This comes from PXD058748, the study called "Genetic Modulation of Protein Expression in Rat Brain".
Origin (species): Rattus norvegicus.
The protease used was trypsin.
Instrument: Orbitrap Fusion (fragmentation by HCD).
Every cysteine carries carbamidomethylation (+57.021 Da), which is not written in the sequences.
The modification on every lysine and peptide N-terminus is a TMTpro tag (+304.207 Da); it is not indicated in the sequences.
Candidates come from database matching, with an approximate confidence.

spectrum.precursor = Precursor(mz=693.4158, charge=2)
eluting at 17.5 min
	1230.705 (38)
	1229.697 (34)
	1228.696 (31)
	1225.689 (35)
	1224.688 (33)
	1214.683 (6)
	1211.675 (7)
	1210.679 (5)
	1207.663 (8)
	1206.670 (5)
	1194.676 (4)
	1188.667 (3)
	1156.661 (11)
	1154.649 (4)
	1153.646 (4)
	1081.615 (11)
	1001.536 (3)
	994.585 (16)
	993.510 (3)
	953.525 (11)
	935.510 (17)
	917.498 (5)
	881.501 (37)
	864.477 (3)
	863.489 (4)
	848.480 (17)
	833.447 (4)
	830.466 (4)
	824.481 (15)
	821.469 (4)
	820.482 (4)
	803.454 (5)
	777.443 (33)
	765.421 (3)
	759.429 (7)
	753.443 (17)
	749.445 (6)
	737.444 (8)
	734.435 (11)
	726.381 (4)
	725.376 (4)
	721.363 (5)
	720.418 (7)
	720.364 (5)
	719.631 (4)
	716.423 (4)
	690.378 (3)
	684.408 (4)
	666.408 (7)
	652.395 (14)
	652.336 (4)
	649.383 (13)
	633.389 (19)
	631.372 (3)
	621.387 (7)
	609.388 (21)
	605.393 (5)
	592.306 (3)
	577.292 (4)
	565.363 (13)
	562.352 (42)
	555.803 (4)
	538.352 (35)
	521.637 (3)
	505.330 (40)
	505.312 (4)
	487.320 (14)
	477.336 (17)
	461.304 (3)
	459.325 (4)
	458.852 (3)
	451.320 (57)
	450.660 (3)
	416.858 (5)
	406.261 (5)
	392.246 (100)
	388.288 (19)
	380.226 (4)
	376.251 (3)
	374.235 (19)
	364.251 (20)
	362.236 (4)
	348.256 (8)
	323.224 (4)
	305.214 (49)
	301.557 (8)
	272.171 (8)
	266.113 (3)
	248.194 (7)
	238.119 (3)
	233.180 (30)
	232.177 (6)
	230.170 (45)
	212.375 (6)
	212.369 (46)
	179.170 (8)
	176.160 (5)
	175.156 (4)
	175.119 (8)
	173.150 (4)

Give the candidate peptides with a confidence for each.
SLGSQASK
Match confidence: 99%
Other candidates: none close

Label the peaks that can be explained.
{"tag ion": 305.21, "a1": 364.25, "b1": 392.25, "y1": 451.32, "a2": 477.34, "b2-H2O": 487.32, "b2": 505.33, "y2": 538.35, "b3": 562.35, "y3": 609.39, "a4": 621.39, "b4-H2O": 631.37, "b4": 649.38, "prec-H2O(2+)": 684.41, "y4-NH3": 720.42, "y4": 737.44, "a5": 749.45, "b5-H2O": 759.43, "b5": 777.44, "a6": 820.48, "y5": 824.48, "b6-H2O": 830.47, "b6": 848.48, "y6-H2O": 863.49, "y6-NH3": 864.48, "y6": 881.50, "b7-H2O": 917.50, "b7": 935.51, "y7": 994.59}

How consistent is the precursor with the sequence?
m/z calculated: 693.4158. Resulting error: -0.1 ppm.

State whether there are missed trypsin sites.
No.